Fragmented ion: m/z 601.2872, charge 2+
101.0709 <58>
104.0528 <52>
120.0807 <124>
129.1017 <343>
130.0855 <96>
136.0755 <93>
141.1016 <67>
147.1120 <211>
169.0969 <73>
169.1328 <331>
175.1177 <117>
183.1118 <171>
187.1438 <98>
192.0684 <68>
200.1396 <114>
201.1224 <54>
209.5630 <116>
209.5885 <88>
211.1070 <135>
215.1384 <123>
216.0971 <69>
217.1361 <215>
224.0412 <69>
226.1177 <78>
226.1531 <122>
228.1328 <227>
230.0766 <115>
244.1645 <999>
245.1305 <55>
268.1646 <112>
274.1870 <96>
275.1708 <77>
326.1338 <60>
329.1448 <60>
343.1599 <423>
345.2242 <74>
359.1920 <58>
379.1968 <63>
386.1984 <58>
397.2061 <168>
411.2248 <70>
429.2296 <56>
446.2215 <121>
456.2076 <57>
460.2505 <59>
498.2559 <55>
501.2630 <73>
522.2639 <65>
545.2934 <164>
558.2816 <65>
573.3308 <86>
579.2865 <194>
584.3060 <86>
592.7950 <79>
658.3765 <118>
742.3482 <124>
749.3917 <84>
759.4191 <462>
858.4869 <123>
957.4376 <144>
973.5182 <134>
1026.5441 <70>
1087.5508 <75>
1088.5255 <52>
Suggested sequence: LMTNYGGGNFK
P(correct): 99%
Other possibilities: none
Formula: C53H80N14O16S; Monoisotopic mass: 1200.5597 Da; Error: +0.1 ppm; Bonds covered: 5 of 10; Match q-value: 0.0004
Identified fragments: 129.1017 [y1-H2O]; 217.1361 [a2]; 147.1120 [y1]; 579.2865 [y6]; 957.4376 [y9]; 120.0807 [imm F]; 742.3482 [y7]; 130.0855 [y1-NH3]; 136.0755 [imm Y]; 522.2639 [y5]; 245.1305 [b2]; 104.0528 [imm M]

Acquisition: Enzyme: trypsin. The measurements were made on Q Exactive HF.